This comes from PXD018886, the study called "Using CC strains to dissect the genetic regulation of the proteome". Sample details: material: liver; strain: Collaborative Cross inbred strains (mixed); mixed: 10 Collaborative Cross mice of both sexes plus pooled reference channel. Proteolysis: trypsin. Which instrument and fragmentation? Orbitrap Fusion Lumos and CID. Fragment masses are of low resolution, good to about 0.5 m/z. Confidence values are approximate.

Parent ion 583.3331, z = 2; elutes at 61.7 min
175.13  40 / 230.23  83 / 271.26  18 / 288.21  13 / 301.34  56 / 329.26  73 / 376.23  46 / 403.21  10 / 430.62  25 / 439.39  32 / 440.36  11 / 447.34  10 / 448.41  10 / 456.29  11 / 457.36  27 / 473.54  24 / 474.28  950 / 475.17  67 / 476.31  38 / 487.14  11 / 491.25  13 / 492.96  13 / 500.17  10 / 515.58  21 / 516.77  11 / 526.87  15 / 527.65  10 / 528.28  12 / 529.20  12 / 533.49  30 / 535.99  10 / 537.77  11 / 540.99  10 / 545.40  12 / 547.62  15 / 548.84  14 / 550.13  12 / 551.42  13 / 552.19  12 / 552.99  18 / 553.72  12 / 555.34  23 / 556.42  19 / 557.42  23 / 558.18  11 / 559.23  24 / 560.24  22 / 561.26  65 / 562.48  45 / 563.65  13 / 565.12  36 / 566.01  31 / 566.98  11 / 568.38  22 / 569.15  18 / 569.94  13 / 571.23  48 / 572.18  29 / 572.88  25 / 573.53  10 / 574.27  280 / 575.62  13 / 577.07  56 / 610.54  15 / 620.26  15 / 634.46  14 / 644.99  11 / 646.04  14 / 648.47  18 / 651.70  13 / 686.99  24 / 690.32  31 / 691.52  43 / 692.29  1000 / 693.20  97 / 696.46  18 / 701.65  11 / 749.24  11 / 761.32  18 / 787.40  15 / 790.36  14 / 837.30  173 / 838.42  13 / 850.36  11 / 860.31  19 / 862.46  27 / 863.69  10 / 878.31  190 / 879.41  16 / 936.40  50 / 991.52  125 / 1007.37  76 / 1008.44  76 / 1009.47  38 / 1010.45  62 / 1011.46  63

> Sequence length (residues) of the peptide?
The peptide has 7 residues.

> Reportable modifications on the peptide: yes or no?
Yes. Modification list: a TMT 6/10/11-plex tag on the N-terminus.

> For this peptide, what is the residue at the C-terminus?
Arginine (R)

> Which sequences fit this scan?
1. [TMT6plex]-VFTDWLR, 0.99

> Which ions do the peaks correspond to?
y1 = 175.13, a1 = 301.34, b1 = 329.26, y3 = 474.28, y3 13C = 475.17, b2 = 476.31, b3-H2O = 559.23, y4-H2O = 571.23, precursor-H2O(2+) = 574.27, y5 = 690.32, b4 = 692.29, b4 13C = 693.20, y6 = 837.30, y6 13C = 838.42, b5 = 878.31, b5 13C = 879.41, b6 = 991.52